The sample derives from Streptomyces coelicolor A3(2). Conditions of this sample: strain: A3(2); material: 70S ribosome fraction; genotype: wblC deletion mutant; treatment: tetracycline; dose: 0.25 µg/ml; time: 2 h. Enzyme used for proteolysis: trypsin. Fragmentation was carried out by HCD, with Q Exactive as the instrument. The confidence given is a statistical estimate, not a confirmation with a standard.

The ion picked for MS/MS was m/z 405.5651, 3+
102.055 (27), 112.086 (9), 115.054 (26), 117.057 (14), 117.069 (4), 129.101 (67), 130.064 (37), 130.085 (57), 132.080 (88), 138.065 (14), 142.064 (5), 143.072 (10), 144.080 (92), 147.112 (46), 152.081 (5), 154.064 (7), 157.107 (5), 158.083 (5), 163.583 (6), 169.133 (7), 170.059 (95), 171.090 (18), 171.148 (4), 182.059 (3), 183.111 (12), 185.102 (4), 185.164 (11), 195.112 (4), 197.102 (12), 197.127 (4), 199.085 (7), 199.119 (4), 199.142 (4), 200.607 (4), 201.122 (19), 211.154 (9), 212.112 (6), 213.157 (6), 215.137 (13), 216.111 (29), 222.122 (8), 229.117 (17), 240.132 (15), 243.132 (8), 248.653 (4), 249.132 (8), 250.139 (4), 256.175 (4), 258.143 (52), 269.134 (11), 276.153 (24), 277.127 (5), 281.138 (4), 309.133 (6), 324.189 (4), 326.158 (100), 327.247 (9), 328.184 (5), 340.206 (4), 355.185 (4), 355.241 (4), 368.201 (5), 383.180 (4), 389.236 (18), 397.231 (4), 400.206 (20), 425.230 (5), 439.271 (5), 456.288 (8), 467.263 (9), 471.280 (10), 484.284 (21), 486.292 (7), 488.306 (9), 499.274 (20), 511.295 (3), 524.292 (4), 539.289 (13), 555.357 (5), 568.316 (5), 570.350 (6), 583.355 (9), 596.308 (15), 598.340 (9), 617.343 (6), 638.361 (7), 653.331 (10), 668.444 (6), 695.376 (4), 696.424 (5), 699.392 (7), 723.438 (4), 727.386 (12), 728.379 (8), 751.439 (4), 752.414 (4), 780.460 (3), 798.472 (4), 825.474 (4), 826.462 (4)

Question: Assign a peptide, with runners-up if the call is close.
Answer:
  [Carbamidomethyl]-WRVVEVLEK (prob. 0.85)

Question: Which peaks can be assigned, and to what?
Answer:
102.055	E immonium
112.086	R-NH3 immonium
129.101	y1-H2O
130.085	y1-NH3
147.112	y1
200.607	b2++
216.111	a1
250.139	b3++
258.143	y2-H2O
276.153	y2
328.184	int VVE
355.185	b5-H2O++
355.241	int RVV
383.180	b2-NH3
389.236	y3
400.206	b2
471.280	a3
484.284	int RVVE
486.292	y8++
488.306	y4
499.274	b3
570.350	a4
598.340	b4
617.343	y5
699.392	y6-NH3
727.386	b5

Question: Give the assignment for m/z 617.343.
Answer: The annotation at m/z 617.343 is y5, which stands for the last 5 residues (EVLEK), charge 1+.